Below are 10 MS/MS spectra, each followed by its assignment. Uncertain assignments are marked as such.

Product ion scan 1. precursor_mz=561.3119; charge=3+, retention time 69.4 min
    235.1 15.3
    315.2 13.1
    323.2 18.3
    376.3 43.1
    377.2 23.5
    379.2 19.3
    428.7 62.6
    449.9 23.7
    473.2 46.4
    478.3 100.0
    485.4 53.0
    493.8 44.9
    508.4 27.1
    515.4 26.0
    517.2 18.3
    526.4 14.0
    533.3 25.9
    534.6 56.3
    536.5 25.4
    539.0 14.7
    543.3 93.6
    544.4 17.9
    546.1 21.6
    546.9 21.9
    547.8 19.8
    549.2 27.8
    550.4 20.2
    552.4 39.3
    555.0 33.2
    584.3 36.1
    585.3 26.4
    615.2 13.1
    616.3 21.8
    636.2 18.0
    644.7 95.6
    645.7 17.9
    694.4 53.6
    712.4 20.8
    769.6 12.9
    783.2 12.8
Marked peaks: {"y7++": 449.9, "y8++ or b6++": 485.4, "b7++": 549.2, "prec-H2O+++": 555.0, "y5": 584.3, "b3": 615.2, "b4-H2O": 694.4, "b4 or y6": 712.4}
Suggested sequence: [+229.1629]-AQWPAWQPVNVR isolated at M+1 (prob. 40%); alternatively none of these (prob. 60%)

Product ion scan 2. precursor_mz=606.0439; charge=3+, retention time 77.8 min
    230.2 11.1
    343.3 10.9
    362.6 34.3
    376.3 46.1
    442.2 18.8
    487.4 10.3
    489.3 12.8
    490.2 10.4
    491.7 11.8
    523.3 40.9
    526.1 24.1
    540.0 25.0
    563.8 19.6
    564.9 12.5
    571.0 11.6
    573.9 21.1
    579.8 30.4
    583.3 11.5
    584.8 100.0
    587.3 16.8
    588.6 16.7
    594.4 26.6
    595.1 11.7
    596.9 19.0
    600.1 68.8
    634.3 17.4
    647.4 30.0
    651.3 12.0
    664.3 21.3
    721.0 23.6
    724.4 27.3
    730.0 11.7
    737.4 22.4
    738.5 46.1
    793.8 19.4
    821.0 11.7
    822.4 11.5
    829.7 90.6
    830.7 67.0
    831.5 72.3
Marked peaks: {"b1": 343.3, "y1": 376.3, "b7++ or b2": 442.2, "y2": 523.3, "b9++": 540.0, "b10++": 583.3, "prec-H2O+++": 600.1, "b11++": 647.4, "y3": 651.3, "b12++": 721.0, "y12++": 737.4, "y4": 738.5}
Suggested sequence: [+229.1629]-LVGR[+14.0157]GVGPVSQFK[+229.1629] (prob. 80%); alternatively none of these (prob. 20%)

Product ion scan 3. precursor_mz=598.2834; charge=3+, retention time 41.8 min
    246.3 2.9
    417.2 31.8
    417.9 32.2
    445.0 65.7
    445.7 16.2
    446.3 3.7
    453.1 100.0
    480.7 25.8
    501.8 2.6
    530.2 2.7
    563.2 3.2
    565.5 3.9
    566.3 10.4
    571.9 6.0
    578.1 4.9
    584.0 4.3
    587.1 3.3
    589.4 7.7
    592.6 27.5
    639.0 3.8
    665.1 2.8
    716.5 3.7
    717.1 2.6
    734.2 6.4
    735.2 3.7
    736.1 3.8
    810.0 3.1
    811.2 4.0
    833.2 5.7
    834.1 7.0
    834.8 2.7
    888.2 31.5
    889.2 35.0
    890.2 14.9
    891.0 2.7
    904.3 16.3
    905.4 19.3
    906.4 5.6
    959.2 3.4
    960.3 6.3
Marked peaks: {"b5++": 417.2, "y8++": 445.0, "y9++": 480.7, "b4-NH3": 717.1, "b4": 734.2, "b4 isotope": 735.2, "b5": 833.2, "y8": 888.2, "b6": 904.3, "y9": 959.2}
Suggested sequence: [+229.1629]-C[+57.0215]ETNVAPNC[+57.0215]GVDAR isolated at M+1 (prob. 70%); alternatively none of these (prob. 30%)

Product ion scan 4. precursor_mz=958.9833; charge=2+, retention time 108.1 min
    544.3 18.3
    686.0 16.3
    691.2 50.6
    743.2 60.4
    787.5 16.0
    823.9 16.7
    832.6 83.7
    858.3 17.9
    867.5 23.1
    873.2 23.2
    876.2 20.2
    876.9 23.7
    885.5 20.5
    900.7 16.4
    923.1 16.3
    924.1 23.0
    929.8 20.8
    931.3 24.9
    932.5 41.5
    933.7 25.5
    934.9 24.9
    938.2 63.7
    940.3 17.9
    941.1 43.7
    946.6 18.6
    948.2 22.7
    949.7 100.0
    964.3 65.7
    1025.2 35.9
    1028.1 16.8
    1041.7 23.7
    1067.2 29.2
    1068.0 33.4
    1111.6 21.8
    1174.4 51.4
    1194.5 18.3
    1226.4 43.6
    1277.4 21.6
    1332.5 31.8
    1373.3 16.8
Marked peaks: {"b3": 544.3, "y6": 686.0, "b4": 691.2, "y7": 743.2, "prec-H2O++": 949.7, "b7": 964.3, "b9": 1174.4, "y12": 1226.4, "b11": 1332.5}
Suggested sequence: [+229.1629]-NSLFTGDPLGTGQFSF (prob. 70%); alternatively none of these (prob. 30%)

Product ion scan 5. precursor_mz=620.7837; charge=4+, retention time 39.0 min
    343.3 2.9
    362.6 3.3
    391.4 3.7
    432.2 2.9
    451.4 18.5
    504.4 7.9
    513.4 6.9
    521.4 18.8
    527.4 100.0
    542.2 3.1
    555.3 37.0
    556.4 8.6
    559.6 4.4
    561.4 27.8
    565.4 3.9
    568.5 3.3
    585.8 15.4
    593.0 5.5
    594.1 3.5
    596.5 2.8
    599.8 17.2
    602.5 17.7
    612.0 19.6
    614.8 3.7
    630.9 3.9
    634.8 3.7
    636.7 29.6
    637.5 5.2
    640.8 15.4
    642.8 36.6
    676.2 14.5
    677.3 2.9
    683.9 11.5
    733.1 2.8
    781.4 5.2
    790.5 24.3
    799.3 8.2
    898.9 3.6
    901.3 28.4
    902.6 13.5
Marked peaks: {"y3": 432.2, "y7++": 451.4, "b12+++": 527.4, "b3": 555.3, "b3 isotope": 556.4, "y14+++ or y4": 561.4, "y10-H2O++ or y15+++": 599.8, "b14+++": 602.5, "b15+++": 640.8, "y16+++": 642.8, "y5": 676.2, "y5 isotope": 677.3, "b16+++": 683.9, "b12++": 790.5, "b5": 799.3, "y15++": 898.9, "y7": 901.3}
Suggested sequence: [+229.1629]-IPDEN[+0.9840]GHDRAEDPQDEQER (prob. 95%)

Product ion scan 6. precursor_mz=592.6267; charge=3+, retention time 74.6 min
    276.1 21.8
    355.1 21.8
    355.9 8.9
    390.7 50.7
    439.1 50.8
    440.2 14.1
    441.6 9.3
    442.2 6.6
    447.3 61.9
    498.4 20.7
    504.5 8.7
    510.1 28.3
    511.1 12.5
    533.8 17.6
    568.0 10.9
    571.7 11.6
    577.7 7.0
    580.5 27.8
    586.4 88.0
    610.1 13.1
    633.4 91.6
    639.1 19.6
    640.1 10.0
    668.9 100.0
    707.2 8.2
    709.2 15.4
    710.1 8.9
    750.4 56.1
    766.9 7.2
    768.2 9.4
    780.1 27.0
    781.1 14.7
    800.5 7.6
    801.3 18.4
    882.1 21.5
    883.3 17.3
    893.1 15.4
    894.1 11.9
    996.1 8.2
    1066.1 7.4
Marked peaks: {"y2": 276.1, "b4++": 355.1, "b5++": 390.7, "y3": 439.1, "y3 isotope": 440.2, "y7++": 441.6, "b6++": 447.3, "y8++": 498.4, "b7++": 504.5, "y4": 510.1, "y4 isotope": 511.1, "y9++": 533.8, "prec-H2O+++": 586.4, "b3": 610.1, "b9++": 633.4, "y5": 639.1, "y5 isotope": 640.1, "b10++": 668.9, "b4": 709.2, "b4 isotope": 710.1, "b11++": 750.4, "y6": 766.9, "b5": 780.1, "b5 isotope": 781.1, "b12++": 801.3, "y7": 882.1, "b6": 893.1, "y9": 1066.1}
Suggested sequence: [+229.1629]-GC[+57.0215]YVALDQEAYTR isolated at M+1 (prob. 99%)

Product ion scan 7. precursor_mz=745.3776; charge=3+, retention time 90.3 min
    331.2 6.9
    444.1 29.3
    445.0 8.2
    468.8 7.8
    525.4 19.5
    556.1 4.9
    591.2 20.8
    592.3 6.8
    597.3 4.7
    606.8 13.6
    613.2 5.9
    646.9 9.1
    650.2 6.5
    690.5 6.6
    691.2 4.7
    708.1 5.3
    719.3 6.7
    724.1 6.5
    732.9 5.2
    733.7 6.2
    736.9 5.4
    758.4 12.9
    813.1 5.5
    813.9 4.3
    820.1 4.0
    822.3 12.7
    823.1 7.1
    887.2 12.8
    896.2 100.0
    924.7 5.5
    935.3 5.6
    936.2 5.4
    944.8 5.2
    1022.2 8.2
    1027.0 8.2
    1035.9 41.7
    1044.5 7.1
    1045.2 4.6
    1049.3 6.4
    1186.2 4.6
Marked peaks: {"b1": 331.2, "y4": 444.1, "y4 isotope": 445.0, "b8++": 525.4, "b3": 556.1, "y5": 591.2, "y5 isotope": 592.3, "b9++": 606.8, "b4": 613.2, "b10++": 650.2, "y6": 719.3, "b12++": 758.4, "b13++": 822.3, "b14-H2O++ or b14-NH3++": 887.2, "b14++": 896.2, "y8": 935.3, "y9": 1022.2, "b17-H2O++": 1035.9, "b17++": 1044.5, "b8": 1049.3}
Suggested sequence: [+229.1629]-TPQGPPEIYSDTQFPSLQ (prob. 99%)

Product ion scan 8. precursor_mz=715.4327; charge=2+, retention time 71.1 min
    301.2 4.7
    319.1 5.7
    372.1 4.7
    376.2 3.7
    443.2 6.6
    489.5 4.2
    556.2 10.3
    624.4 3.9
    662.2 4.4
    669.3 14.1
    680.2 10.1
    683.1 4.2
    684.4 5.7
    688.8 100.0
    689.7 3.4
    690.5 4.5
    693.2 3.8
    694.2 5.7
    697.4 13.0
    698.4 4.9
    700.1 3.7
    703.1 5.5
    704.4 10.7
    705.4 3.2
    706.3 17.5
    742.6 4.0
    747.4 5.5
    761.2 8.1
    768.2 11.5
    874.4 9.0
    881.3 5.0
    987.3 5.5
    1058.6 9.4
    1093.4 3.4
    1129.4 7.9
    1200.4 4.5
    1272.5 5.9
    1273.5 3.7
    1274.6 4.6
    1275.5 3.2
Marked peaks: {"y3": 319.1, "b2": 372.1, "b3": 443.2, "b4": 556.2, "y6": 662.2, "b5": 669.3, "prec-H2O++": 706.3, "y7": 761.2, "b6": 768.2, "y8": 874.4, "b7": 881.3, "y9": 987.3, "y10": 1058.6, "b9-H2O": 1093.4, "y11": 1129.4}
Suggested sequence: [+229.1629]-AAALIVLTESGR (prob. 99%)

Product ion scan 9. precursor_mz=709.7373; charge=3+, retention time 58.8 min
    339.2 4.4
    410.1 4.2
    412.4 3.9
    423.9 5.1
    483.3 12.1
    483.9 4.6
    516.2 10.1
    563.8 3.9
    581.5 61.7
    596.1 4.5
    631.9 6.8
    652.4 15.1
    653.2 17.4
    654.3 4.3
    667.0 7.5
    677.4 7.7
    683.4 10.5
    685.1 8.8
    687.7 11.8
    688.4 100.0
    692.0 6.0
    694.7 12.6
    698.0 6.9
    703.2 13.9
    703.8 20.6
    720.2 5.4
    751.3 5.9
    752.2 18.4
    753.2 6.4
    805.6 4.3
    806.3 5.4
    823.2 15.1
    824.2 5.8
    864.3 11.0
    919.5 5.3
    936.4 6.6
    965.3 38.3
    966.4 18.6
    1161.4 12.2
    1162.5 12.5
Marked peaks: {"b7++": 483.3, "y4": 516.2, "y10++": 581.5, "y11++": 631.9, "b10++": 652.4, "y5": 653.2, "y5 isotope": 654.3, "b11++": 687.7, "y12++": 688.4, "b5": 751.3, "y6": 752.2, "y6 isotope": 753.2, "b13++": 805.6, "y7": 823.2, "y7 isotope": 824.2, "b6": 864.3, "b15++": 919.5, "y8": 936.4, "b7": 965.3, "b7 isotope": 966.4, "y10": 1161.4}
Suggested sequence: [+229.1629]-IYSGTLTPQLAVHNINR isolated at M+1 (prob. 99%)

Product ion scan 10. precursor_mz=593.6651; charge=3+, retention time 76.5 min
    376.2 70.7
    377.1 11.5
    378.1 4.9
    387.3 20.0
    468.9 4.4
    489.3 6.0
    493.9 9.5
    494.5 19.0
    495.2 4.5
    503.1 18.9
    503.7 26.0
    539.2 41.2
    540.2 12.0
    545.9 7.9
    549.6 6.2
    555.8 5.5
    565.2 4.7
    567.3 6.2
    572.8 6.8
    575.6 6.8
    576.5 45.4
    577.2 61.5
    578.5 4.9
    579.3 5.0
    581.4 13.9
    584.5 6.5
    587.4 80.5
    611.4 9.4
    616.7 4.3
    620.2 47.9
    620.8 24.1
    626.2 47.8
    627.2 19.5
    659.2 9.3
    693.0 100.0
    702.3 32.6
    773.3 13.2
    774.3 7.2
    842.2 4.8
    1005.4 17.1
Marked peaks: {"y1": 376.2, "y1 isotope": 377.1, "y4++": 387.3, "y5++": 468.9, "b7++": 503.7, "y2": 539.2, "y2 isotope": 540.2, "y7++ or b8++": 576.5, "prec-H2O+++": 587.4, "b9-H2O++": 611.4, "b9++": 620.2, "y3 or b4": 626.2, "b10-H2O++": 693.0, "b10++": 702.3, "y4": 773.3, "y4 isotope": 774.3, "b6": 842.2, "b7": 1005.4}
Suggested sequence: [+229.1629]-SVLPDTYFSYK[+229.1629] isolated at M+1 (prob. 99%)

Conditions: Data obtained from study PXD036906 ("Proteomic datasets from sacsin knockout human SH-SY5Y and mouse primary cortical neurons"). Species sampled: Mus musculus. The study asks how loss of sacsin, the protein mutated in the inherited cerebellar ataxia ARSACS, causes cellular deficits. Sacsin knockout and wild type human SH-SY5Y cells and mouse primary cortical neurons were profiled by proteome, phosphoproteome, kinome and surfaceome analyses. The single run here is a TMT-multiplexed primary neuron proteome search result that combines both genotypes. Digested with trypsin. The spectra were recorded with CID fragmentation. Fragment tolerance: 0.5 m/z.